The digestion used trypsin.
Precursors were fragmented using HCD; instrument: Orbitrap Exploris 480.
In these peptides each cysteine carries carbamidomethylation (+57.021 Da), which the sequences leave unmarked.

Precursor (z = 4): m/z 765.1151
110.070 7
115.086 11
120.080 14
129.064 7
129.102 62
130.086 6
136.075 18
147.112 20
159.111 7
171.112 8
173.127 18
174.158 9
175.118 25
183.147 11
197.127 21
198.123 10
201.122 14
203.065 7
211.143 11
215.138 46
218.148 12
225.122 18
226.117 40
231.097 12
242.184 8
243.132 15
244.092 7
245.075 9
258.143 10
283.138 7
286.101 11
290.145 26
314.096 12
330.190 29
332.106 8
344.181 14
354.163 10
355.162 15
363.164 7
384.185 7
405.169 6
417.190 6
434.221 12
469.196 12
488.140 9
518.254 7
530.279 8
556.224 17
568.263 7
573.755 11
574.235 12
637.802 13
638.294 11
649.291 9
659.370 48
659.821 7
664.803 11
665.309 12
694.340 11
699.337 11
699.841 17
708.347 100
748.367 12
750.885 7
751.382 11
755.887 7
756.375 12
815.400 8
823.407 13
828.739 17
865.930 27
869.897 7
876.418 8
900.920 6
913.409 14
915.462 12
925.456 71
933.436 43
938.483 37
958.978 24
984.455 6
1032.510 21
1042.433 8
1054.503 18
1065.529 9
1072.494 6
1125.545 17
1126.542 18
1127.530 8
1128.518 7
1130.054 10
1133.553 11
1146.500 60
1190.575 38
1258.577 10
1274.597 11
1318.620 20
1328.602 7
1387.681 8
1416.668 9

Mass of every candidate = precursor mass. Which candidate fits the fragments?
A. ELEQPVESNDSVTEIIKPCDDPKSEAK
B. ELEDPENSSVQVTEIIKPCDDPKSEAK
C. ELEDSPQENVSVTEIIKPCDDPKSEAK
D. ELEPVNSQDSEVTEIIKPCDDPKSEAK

Candidate C, ELEDSPQENVSVTEIIKPCDDPKSEAK. b and y ions matched in the spectrum: 17 for A, 16 for B, 22 for C and 16 for D.

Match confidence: 0.99
Interpreted peaks:
129.102,y1-H2O
130.086,y1-NH3
147.112,y1
201.122,y2-NH3
215.138,a2
218.148,y2
225.122,b2-H2O
243.132,b2
314.096,int EDS-H2O
330.190,y6²⁺
332.106,int EDS
344.181,a3
354.163,b3-H2O
355.162,int PQE
417.190,y4-NH3
434.221,y4
488.140,int PCDD
556.224,b5-H2O
573.755,y10²⁺
574.235,b5
637.802,y11²⁺
659.370,y6
694.340,y12²⁺
750.885,y13²⁺
751.382,y13²⁺ iso1
756.375,y7-H2O
815.400,y14²⁺
828.739,y22³⁺
865.930,y15²⁺
915.462,y16²⁺
958.978,y17²⁺
1042.433,b9
1065.529,y19²⁺
1130.054,y20²⁺
1146.500,y10
1274.597,y11
1387.681,y12